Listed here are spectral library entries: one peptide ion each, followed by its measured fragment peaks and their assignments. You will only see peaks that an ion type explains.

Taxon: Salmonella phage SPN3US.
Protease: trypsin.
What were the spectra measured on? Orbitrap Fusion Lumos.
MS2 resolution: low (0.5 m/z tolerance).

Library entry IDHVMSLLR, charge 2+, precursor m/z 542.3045
110.22 38 imm H
175.18 22 y1
201.22 10 a2
229.18 5 b2
271.22 8 y2-NH3
288.22 8 y2
338.23 9 a3
348.17 14 b3-H2O
366.21 42 b3
401.33 5 y3
428.43 73 y7 2+
437.29 7 a4
465.21 8 b4
485.85 29 y8 2+
488.36 21 y4
533.26 14 precursor-H2O 2+
619.34 100 y5
620.35 7 y5 isotope
718.41 76 y6
719.41 6 y6 isotope
855.41 14 y7
970.50 9 y8
ID confidence: 0.99

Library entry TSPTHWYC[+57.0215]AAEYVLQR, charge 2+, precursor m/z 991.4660
110.04 71 imm H
136.04 61 imm Y
175.11 59 y1
399.20 29 y3-NH3
416.25 28 y3
496.19 38 a5
506.25 38 b5-H2O
515.26 26 y4
524.27 60 b5
678.48 46 y5
682.31 25 a6
692.22 24 b6-H2O
710.53 39 b6
798.35 90 y12 2+
845.30 50 a7
878.40 47 y7
897.35 66 y14 2+
940.84 32 y15 2+
949.53 34 y8
982.44 60 precursor-H2O 2+
1109.46 78 y9
1272.46 100 y10
1458.51 68 y11
ID confidence: 0.99